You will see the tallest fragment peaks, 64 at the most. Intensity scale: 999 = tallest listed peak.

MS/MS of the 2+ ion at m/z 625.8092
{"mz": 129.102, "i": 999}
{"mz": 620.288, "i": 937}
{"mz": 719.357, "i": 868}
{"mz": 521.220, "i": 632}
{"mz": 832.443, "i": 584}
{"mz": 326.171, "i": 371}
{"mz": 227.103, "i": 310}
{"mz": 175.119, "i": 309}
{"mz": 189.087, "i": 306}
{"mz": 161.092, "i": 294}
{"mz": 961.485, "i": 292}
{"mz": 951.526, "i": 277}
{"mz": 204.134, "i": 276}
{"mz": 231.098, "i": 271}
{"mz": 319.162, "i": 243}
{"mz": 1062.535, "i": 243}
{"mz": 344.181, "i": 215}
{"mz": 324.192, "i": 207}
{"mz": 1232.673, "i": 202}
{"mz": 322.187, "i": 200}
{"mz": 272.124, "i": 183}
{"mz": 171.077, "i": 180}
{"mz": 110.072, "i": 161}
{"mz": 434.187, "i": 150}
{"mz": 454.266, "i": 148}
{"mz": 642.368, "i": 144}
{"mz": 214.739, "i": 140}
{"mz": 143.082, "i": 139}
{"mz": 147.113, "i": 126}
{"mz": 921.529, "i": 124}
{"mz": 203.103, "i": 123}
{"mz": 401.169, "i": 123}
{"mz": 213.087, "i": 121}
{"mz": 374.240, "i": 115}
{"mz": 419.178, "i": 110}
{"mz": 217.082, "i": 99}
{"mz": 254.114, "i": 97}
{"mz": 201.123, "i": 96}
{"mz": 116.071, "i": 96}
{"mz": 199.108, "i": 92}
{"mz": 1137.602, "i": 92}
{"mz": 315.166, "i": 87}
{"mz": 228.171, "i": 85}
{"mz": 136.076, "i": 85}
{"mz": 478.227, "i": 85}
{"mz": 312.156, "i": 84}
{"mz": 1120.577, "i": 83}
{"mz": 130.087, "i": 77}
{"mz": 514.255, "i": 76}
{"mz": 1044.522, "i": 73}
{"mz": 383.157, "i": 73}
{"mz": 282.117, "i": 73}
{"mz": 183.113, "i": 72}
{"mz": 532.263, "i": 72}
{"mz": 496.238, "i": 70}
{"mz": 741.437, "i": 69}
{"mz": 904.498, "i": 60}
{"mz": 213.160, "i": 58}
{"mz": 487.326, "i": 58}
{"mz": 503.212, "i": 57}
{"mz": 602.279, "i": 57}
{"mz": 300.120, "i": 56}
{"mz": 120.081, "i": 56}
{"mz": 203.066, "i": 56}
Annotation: 129.102: y1-18, 130.087: y1-17, 147.113: y1, 161.092: a2, 171.077: b2-18, 189.087: b2, 203.066: internal SD, 203.103: internal TE-28, 204.134: y2, 213.087: internal TE-18, 213.160: internal LV, 231.098: internal TE, 272.124: b3-18, 319.162: y3, 326.171: internal TEL-18, 344.181: internal TEL, 401.169: b4-18, 419.178: b4, 434.187: y4, 503.212: y5-18, 514.255: b5-18, 521.220: y5, 532.263: b5, 602.279: y6-18, 620.288: y6, 719.357: y7, 832.443: y8, 961.485: y9, 1044.522: y10-18, 1062.535: y10
Top candidate: TSTELVVSDDGK, 99%
Mods: none; Calculated mass: 1249.6038 Da; Precursor mass error: +0.1 ppm; Explained intensity: 66%; Bonds covered: 10 of 11; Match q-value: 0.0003; From protein: HTH La-type RNA-binding domain-containing protein (LOC100831659, I1I957); Protein positions: 158-169; Protein's organism: Brachypodium distachyon

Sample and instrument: Sample: Brachypodium distachyon. Sample conditions: material: leaf; health: healthy; extract: co-immunoprecipitation eluate, in-gel trypsin digest. Peptides were generated by digestion with trypsin. Mass spectrometer used: Q Exactive HF. Fragments with a clear isotope pattern were recalculated as singly charged ions.